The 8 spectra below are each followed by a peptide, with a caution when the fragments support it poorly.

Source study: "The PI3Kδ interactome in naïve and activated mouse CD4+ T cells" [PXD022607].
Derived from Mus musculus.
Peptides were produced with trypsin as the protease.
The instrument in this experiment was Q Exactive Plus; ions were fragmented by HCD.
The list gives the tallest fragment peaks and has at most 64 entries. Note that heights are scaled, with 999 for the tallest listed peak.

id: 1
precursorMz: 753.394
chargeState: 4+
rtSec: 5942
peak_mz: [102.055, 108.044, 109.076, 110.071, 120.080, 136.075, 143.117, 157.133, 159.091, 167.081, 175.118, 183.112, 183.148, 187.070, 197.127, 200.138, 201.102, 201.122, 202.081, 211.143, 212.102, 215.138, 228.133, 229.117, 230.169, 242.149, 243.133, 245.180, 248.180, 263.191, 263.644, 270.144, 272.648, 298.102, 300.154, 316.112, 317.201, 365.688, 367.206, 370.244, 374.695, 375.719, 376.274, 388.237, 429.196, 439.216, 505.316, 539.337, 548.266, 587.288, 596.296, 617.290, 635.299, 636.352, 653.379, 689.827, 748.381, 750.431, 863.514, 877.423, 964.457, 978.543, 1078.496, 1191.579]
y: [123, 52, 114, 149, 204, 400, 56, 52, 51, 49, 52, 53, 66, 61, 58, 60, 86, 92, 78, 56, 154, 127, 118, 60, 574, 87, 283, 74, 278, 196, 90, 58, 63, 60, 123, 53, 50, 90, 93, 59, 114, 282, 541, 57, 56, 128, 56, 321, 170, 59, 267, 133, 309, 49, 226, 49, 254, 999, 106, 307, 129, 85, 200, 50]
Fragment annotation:
| m/z | ion |
|---|---|
| 750.431 | y4+ |
| 230.169 | tag ion |
| 376.274 | y1+ |
| 136.075 | Y immonium |
| 539.337 | y2+ |
| 635.299 | b4+ |
| 877.423 | b6+ |
| 243.133 | int. LE |
| 375.719 | y4++ |
| 748.381 | b5+ |
| 653.379 | y3+ |
| 1078.496 | b8+ |
| 548.266 | b3+ |
| 212.102 | int. PN |
| 617.290 | b4-H2O+ |
| 964.457 | b7+ |
| 215.138 | int. LE-CO |
| 102.055 | E immonium |
| 300.154 | int. LEG |
| 228.133 | int. NL |
| 863.514 | y5+ |
| 367.206 | y4-NH3++ |
| 201.122 | int. SL |
| 242.149 | int. GLA |
| 978.543 | y6+ |
| 202.081 | int. SN |
| 183.148 | int. LP-CO |
| 187.070 | int. EG |
| 229.117 | int. DL |
| 200.138 | int. NL-CO |
| 298.102 | int. EAD-H2O |
| 388.237 | b2+ |
| 211.143 | int. LP |
| 429.196 | int. LEAD |
| 183.112 | int. SL-H2O |
| 316.112 | int. EAD |
| 317.201 | b1+ |
| 1191.579 | b9+ |
| 636.352 | y3-NH3+ |
Match: [TMT6plex]-SAC[Carbamidomethyl]SLESNLEGLAGVLEADLPNYK[TMT6plex] isolated at M+2
How sure: high
Formula: C125[13C]8H216N30[15N]2O44S
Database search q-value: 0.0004
Species: Mus musculus
Measured neutral mass: 3009.547 Da (M+2 peak)
Residues the ladder does not order: E10-A18

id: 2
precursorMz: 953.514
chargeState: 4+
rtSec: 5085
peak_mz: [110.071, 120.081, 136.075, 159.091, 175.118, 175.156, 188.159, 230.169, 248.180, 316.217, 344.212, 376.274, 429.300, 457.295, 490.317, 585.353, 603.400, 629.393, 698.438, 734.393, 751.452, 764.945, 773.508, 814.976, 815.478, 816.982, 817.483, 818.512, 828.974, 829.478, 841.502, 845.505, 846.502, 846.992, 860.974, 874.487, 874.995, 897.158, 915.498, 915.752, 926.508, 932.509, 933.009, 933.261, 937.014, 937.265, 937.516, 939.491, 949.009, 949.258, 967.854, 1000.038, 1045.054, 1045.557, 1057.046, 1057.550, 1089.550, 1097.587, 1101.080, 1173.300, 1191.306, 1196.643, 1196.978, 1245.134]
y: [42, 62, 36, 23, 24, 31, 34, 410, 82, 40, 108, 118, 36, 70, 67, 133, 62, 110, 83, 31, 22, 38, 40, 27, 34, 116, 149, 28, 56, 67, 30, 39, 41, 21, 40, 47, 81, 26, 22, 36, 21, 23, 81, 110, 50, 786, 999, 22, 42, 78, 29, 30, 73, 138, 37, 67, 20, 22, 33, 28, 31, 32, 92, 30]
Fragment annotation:
| m/z | ion |
|---|---|
| 937.516 | precursor-CH4SO++++ iso2 |
| 937.265 | precursor-CH4SO++++ iso1 |
| 230.169 | tag ion |
| 817.483 | y12++ iso1 |
| 1045.557 | y16++ iso1 |
| 585.353 | b3+ |
| 376.274 | y1+ |
| 816.982 | y12++ |
| 629.393 | y9++ |
| 344.212 | b1+ |
| 698.438 | b4+ |
| 874.995 | y13++ iso1 |
| 1045.054 | y16++ |
| 457.295 | b2+ |
| 490.317 | y2+ |
| 120.081 | F immonium |
| 603.400 | y3+ |
| 937.014 | precursor-CH4SO++++ |
| 874.487 | y13++ |
| 846.502 | b5+ iso1 |
| 316.217 | a1+ |
| 773.508 | y5+ |
| 860.974 | b10++ |
| 845.505 | b5+ |
| 429.300 | a2+ |
Match: [TMT6plex]-NLQLFM[Oxidation]ENK[TMT6plex]QPEDDLFDRLNTGILNK[TMT6plex] isolated at M+2
How sure: fairly high
Next best: [TMT6plex]-NLQLFM[Oxidation]EN[Deamidated]K[TMT6plex]QPEDDLFDRLNTGILNK[TMT6plex] isolated at M+1 (very low)
Either deamidation, or the instrument picked a heavier isotope.
Formula: C160[13C]12H277N40[15N]3O51S
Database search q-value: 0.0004
Species: Mus musculus
Measured neutral mass: 3810.027 Da (M+2 peak)
Residues the ladder does not order: M6-Q10, P11-D13, L15-D17, R18-T21, G22-I23

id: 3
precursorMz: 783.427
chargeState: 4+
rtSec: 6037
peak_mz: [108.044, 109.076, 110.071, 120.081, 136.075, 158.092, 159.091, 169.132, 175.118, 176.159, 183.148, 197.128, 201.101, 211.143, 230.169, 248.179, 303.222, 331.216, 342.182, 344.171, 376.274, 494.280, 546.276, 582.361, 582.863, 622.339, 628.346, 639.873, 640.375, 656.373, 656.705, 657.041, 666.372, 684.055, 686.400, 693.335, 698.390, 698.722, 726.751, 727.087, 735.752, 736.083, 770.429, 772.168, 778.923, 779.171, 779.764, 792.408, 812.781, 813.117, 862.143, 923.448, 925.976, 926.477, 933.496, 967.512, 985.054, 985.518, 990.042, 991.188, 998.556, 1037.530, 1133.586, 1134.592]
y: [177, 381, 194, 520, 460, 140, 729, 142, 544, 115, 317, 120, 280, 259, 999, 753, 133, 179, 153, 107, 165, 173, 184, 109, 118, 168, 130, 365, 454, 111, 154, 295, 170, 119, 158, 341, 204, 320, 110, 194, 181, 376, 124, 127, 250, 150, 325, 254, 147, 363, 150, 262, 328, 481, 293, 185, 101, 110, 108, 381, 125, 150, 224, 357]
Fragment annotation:
| m/z | ion |
|---|---|
| 230.169 | tag ion |
| 159.091 | W immonium |
| 175.118 | y1+ |
| 120.081 | F immonium |
| 136.075 | Y immonium |
| 640.375 | b7++ iso1 |
| 736.083 | b15+++ iso1 |
| 639.873 | b7++ |
| 1134.592 | y9+ iso1 |
| 693.335 | y5+ |
| 923.448 | y7+ |
| 792.408 | y6+ |
| 1133.586 | y9+ |
| 546.276 | y4+ |
| 735.752 | b15+++ |
| 331.216 | b1+ |
| 494.280 | b2+ |
| 622.339 | b3+ |
| 342.182 | int. PLM |
| 158.092 | y1-NH3+ |
| 303.222 | a1+ |
| 770.429 | b9++ |
| 582.863 | b6++ iso1 |
| 582.361 | b6++ |
| 344.171 | y2-NH3+ |
Match: [TMT6plex]-TYQAIK[TMT6plex]DFNREGLPLMVFANWR isolated at M+3
How sure: medium
Next best: [TMT6plex]-TYQAIK[TMT6plex]DFN[Deamidated]REGLPLMVFANWR isolated at M+2 (very low)
Either deamidation, or the instrument picked a heavier isotope.
Species: Mus musculus
Measured neutral mass: 3129.679 Da (M+3 peak)

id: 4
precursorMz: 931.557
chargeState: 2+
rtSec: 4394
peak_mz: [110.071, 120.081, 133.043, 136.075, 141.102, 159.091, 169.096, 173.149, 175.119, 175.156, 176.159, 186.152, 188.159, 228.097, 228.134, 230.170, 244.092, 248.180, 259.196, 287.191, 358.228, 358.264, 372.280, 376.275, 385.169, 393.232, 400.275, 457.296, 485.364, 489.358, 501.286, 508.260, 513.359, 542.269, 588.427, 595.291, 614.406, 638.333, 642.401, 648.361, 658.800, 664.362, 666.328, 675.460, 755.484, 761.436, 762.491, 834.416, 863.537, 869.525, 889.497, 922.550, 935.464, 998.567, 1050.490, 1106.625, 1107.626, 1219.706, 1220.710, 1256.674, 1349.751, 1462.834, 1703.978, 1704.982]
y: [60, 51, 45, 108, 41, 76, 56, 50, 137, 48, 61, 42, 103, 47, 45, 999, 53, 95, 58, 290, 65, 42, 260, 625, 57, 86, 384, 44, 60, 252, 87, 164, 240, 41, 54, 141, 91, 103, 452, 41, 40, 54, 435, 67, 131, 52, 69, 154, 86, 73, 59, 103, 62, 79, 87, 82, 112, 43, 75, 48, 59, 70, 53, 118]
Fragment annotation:
| m/z | ion |
|---|---|
| 230.170 | tag ion |
| 376.275 | y1+ |
| 642.401 | b4+ |
| 400.275 | b2+ |
| 287.191 | b1+ |
| 372.280 | a2+ |
| 489.358 | y2+ |
| 513.359 | b3+ |
| 755.484 | b5+ |
| 1107.626 | y8+ iso1 |
| 614.406 | a4+ |
| 863.537 | y6+ |
| 1106.625 | y8+ |
| 998.567 | b7+ |
| 1220.710 | y9+ iso1 |
| 869.525 | b6+ |
| 762.491 | y5+ |
| 675.460 | y4+ |
| 485.364 | a3+ |
| 259.196 | a1+ |
| 588.427 | y3+ |
| 244.092 | int. NE |
| 228.134 | int. IN |
| 1219.706 | y9+ |
| 358.264 | y1-H2O+ |
Match: [TMT6plex]-GILEINETSSVLK[TMT6plex] isolated at M+1
How sure: high
Formula: C77[13C]8H147N17[15N]2O26
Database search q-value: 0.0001
Species: Mus musculus
Measured neutral mass: 1861.099 Da (M+1 peak)
Residues the ladder does not order: none

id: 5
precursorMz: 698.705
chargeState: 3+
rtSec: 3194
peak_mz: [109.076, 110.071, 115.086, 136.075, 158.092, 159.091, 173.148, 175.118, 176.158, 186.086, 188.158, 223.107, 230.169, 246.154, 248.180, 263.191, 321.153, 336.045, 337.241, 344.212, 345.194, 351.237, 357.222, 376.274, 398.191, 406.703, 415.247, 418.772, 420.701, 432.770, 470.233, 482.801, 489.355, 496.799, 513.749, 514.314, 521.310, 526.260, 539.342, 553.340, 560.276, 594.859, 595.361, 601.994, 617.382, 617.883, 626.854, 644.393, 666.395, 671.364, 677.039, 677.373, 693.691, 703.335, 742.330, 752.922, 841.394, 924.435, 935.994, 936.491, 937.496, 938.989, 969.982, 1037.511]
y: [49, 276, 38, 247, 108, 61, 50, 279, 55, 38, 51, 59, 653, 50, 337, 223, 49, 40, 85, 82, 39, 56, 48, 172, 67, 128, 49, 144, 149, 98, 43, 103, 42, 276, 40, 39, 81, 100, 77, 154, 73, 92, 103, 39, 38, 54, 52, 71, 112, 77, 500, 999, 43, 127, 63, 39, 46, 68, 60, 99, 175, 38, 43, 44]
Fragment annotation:
| m/z | ion |
|---|---|
| 677.373 | precursor-CH4SO+++ iso1 |
| 230.169 | tag ion |
| 677.039 | precursor-CH4SO+++ |
| 175.118 | y1+ |
| 496.799 | b4++ |
| 136.075 | Y immonium |
| 553.340 | b5++ |
| 158.092 | y1-NH3+ |
| 526.260 | y4+ |
| 432.770 | b3++ |
| 344.212 | b1+ |
| 924.435 | y8-CH4SO+ |
| 742.330 | y6+ |
| 351.237 | b2++ |
| 626.854 | b6++ |
| 321.153 | y2-NH3+ |
| 841.394 | y7+ |
Match: [TMT6plex]-NK[TMT6plex]YQLM[Oxidation]VSETSYR isolated at M+1
How sure: high
Formula: C86[13C]8H151N21[15N]2O28S
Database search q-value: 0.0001
Species: Mus musculus
Measured neutral mass: 2093.093 Da (M+1 peak)
Residues the ladder does not order: S8-E9, T10-Y12

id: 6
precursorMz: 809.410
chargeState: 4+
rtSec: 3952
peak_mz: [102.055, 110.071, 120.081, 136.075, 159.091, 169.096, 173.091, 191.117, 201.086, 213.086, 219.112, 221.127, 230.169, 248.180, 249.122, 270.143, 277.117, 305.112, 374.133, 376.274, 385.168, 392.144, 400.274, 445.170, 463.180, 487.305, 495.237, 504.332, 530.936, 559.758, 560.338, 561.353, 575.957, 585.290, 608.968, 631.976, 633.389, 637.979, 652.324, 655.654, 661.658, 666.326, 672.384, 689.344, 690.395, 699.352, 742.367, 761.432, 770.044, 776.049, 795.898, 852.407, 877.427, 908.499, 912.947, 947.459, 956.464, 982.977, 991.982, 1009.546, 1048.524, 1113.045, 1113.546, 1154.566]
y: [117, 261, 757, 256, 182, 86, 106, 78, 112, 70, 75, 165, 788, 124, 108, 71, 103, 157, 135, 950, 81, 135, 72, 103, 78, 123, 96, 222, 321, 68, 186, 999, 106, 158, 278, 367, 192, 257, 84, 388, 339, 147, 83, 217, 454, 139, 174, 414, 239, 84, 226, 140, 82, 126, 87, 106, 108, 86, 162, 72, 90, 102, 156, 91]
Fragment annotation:
| m/z | ion |
|---|---|
| 561.353 | y3+ |
| 376.274 | y1+ |
| 230.169 | tag ion |
| 120.081 | F immonium |
| 690.395 | y4+ |
| 761.432 | y5+ |
| 661.658 | b13+++ |
| 530.936 | b9+++ |
| 608.968 | b11+++ |
| 110.071 | H immonium |
| 637.979 | b12+++ |
| 136.075 | Y immonium |
| 795.898 | b9++ |
| 504.332 | y2+ |
| 689.344 | b4+ |
| 742.367 | b15+++ |
| 221.127 | int. TF-CO |
| 991.982 | b13++ |
| 585.290 | b10+++ |
| 1113.546 | b15++ iso1 |
| 852.407 | b5+ |
| 699.352 | b14+++ |
| 908.499 | y6+ |
| 487.305 | y2-NH3+ |
| 102.055 | E immonium |
| 201.086 | int. AE |
| 956.464 | b12++ |
| 249.122 | int. TF |
| 947.459 | b12-H2O++ |
| 173.091 | int. AE-CO |
| 1113.045 | b15++ |
| 495.237 | b6++ |
| 1154.566 | b16-H2O++ |
| 1048.524 | b14++ |
| 912.947 | b11++ |
| 982.977 | b13-H2O++ |
| 776.049 | b16+++ |
| 672.384 | y4-H2O+ |
| 877.427 | b10++ |
| 191.117 | int. FA-CO |
| 219.112 | int. FA |
| 1009.546 | y7+ |
| 400.274 | b2+ |
| 559.758 | b7++ |
Match: [TMT6plex]-GIC[Carbamidomethyl]EYHEK[TMT6plex]DYASALETFAEGQK[TMT6plex] isolated at M+1
How sure: high
Formula: C135[13C]12H224N31[15N]3O45S
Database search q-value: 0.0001
Species: Mus musculus
Measured neutral mass: 3233.611 Da (M+1 peak)
Residues the ladder does not order: G1-I2, C3-E4, K8-D9

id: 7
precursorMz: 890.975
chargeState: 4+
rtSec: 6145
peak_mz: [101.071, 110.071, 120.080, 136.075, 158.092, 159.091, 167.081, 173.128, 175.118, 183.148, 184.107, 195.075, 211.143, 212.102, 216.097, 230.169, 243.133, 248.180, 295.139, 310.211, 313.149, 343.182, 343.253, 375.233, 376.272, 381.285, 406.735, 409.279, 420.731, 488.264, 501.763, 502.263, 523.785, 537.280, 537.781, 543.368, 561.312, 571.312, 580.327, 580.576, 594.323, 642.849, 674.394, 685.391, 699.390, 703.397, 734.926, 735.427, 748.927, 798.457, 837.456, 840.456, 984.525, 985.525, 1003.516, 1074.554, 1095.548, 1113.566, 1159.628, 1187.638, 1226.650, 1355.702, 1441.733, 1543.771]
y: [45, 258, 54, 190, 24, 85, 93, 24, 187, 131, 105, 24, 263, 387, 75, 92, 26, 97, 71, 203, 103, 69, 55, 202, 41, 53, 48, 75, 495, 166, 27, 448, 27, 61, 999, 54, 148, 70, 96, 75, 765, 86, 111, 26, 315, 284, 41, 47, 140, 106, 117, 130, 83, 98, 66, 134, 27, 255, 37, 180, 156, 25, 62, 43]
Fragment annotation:
| m/z | ion |
|---|---|
| 537.781 | b7++ |
| 594.323 | b8++ |
| 420.731 | b5++ |
| 502.263 | b6++ |
| 212.102 | int. PN |
| 699.390 | b10++ |
| 703.397 | b4+ |
| 211.143 | int. LP |
| 110.071 | H immonium |
| 1113.566 | y8+ |
| 310.211 | int. PLV |
| 375.233 | y3+ |
| 136.075 | Y immonium |
| 175.118 | y1+ |
| 1187.638 | b8+ |
| 1226.650 | y9+ |
| 561.312 | y4+ |
| 748.927 | b11++ |
| 1074.554 | b7+ |
| 183.148 | int. LP-CO |
| 840.456 | b5+ |
| 837.456 | y6+ |
| 674.394 | y5+ |
| 798.457 | b12++ |
| 184.107 | int. PN-CO |
| 313.149 | int. PNT |
| 985.525 | y7+ iso1 |
| 230.169 | tag ion |
| 642.849 | b9++ |
| 159.091 | W immonium |
| 984.525 | y7+ |
| 216.097 | int. NT |
| 409.279 | int. PLVV |
| 295.139 | int. PNT-H2O |
| 1003.516 | b6+ |
| 1441.733 | y11+ |
| 343.253 | b1+ |
| 120.080 | F immonium |
| 543.368 | b3+ |
| 101.071 | Q immonium |
| 1095.548 | y8-H2O+ |
| 243.133 | int. IE |
| 685.391 | b4-H2O+ |
| 158.092 | y1-NH3+ |
Match: [TMT6plex]-LSIC[Carbamidomethyl]HYALPLVVPNPNTSQIEFYLWSLR isolated at M+1
How sure: low
Next best: [TMT6plex]-LSIC[Carbamidomethyl]HYALPLVVPNPNTSQ[Deamidated]IEFYLWSLR (very low); [TMT6plex]-LSIC[Carbamidomethyl]HYALPLVVPNPN[Deamidated]TSQIEFYLWSLR (very low); [TMT6plex]-LSIC[Carbamidomethyl]HYALPLVVPN[Deamidated]PNTSQIEFYLWSLR (very low)
Either deamidation, or the instrument picked a heavier isotope.
Species: Mus musculus
Measured neutral mass: 3559.871 Da (M+1 peak)

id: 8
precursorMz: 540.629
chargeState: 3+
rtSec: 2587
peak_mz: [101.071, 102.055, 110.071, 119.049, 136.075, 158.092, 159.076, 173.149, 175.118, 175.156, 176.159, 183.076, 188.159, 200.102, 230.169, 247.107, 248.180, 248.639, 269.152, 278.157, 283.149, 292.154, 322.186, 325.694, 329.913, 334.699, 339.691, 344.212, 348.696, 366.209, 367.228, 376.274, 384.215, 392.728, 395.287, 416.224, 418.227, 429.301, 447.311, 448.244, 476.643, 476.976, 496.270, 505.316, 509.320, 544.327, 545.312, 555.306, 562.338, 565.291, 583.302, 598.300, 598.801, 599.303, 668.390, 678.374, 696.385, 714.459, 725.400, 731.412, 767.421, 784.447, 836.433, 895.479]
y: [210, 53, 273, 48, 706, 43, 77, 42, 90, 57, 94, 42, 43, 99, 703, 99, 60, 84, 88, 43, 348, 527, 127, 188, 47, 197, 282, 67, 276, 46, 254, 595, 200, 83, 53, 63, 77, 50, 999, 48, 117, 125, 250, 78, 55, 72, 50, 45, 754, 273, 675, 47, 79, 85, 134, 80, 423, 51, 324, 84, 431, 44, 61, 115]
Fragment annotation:
| m/z | ion |
|---|---|
| 447.311 | y2+ |
| 562.338 | y3+ |
| 136.075 | Y immonium |
| 230.169 | tag ion |
| 583.302 | b3+ |
| 376.274 | y1+ |
| 292.154 | b3++ |
| 767.421 | b5+ |
| 696.385 | b4+ |
| 283.149 | b3-H2O++ |
| 725.400 | y4+ |
| 339.691 | b4-H2O++ |
| 348.696 | b4++ |
| 110.071 | H immonium |
| 565.291 | b3-H2O+ |
| 367.228 | b1+ |
| 496.270 | b2+ |
| 101.071 | Q immonium |
| 384.215 | b5++ |
| 668.390 | a4+ |
| 895.479 | b6+ |
| 200.102 | int. AQ |
| 248.639 | b2++ |
| 678.374 | b4-H2O+ |
| 544.327 | y3-H2O+ |
| 836.433 | y5-NH3+ |
| 102.055 | E immonium |
| 545.312 | y3-NH3+ |
| 429.301 | y2-H2O+ |
| 448.244 | b6++ |
| 555.306 | a3+ |
Match: [TMT6plex]-HESLAQYN[Deamidated]AK[TMT6plex]
How sure: high
Formula: C66[13C]8H116N16[15N]2O22
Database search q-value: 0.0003
Species: Mus musculus
Measured neutral mass: 1618.865 Da
Residues the ladder does not order: none